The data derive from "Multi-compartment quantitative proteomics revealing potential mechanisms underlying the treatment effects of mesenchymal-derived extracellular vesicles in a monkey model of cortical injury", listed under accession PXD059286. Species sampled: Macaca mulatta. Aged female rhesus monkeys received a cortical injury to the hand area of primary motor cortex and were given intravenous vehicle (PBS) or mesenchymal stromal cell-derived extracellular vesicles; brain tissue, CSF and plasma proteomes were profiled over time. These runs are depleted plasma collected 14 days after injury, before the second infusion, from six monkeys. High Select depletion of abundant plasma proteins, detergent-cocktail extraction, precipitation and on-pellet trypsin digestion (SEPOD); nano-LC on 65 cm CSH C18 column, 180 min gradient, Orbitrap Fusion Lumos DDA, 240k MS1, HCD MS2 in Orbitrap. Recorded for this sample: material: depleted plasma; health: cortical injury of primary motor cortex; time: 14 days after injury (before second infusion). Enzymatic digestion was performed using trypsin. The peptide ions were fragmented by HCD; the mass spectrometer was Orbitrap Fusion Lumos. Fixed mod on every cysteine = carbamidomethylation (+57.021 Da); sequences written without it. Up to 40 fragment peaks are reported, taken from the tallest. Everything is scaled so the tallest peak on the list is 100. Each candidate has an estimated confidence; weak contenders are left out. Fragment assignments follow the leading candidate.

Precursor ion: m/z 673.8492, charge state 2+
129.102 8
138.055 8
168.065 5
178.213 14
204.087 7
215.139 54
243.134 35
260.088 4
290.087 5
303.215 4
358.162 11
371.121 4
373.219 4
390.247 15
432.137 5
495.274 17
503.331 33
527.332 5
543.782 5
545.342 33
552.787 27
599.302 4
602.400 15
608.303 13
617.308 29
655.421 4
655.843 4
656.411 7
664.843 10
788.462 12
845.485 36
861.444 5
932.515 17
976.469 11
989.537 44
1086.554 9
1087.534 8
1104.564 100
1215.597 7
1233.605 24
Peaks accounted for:
303.215  y(2) +RK
390.247  y(3) +S
503.331  y(4) +L
602.400  y(5) +V
788.462  y(7) +DA
845.485  y(8) +G
932.515  y(9) +S
989.537  y(10) +G
495.274  y(10) 2+
1104.564  y(11) +D
552.787  y(11) 2+
1233.605  y(12) +E
617.308  y(12) 2+
243.134  b(2) +IE
358.162  b(3) +D
129.102  y(1)-H2O
373.219  y(3)-NH3
655.421  y(6)-H2O
656.411  y(6)-NH3
1086.554  y(11)-H2O
1087.534  y(11)-NH3
543.782  y(11)-H2O 2+
1215.597  y(12)-H2O
608.303  y(12)-H2O 2+
215.139  a(2)
664.843  p-H2O 2+
260.088  internal-DGS
Best candidate: IEDGSGDAVLSRK
Confidence: near certain, 99%
Modified residues: none; Elemental formula: C55H95N17O22; Monoisotopic mass: 1345.6838 Da; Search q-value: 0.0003; Neutral mass: 1345.684 Da; Peptide ends: one end was not made by the enzyme